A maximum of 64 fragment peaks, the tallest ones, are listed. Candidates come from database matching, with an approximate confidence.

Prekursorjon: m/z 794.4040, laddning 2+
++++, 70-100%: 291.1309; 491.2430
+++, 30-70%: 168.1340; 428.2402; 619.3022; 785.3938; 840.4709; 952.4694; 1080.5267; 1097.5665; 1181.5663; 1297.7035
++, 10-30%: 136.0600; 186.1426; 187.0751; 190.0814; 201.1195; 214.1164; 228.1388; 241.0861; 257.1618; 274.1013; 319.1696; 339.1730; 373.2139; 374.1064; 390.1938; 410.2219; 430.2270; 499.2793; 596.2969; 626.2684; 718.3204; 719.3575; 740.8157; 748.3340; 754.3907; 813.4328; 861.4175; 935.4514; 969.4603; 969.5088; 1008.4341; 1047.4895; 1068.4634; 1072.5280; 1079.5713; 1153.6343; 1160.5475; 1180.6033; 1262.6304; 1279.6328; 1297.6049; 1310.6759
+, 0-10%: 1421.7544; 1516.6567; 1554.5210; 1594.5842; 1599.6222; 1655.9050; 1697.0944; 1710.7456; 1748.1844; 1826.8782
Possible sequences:
* VNLTNANLEGATVTGN, 99%
Mods: none
Mass error: +2.2 ppm
Share of listed intensity explained: 58%
Backbone bonds with an ion: 9 of 15
Termini: one end was not made by the enzyme
Order not fixed by the main ion series: V1-N2, L3-T4, N5-N7, G10-A11, G15-N16
Peak identities: y2 = 190.08 | y3 = 291.13 | y4 = 390.19 | y5 = 491.24 | y7 = 619.30 | y8 = 748.33 | y9 = 861.42 | y12 = 1160.55 | b2 = 214.12 | b4 = 428.24 | b8 = 840.47 | b9 = 969.51 | b11 = 1097.57 | b13 = 1297.70 | y3-NH3 = 274.10 | b4-H2O = 410.22 | b6-NH3 = 596.30 | b9-NH3 = 952.47 | b11-H2O = 1079.57 | b11-NH3 = 1080.53 | b12-H2O = 1180.60 | b12-NH3 = 1181.57 | b13-H2O = 1279.63 | parent-H2O 2+ = 785.39 | internal TV = 201.12

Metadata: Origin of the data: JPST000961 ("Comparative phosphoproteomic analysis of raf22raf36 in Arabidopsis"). Species: Arabidopsis thaliana. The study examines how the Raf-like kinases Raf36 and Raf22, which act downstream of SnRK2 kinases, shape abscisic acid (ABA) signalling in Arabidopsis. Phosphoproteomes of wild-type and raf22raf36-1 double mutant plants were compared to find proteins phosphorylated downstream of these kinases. The digest was prepared with trypsin. Acquisition instrument: TripleTOF 5600.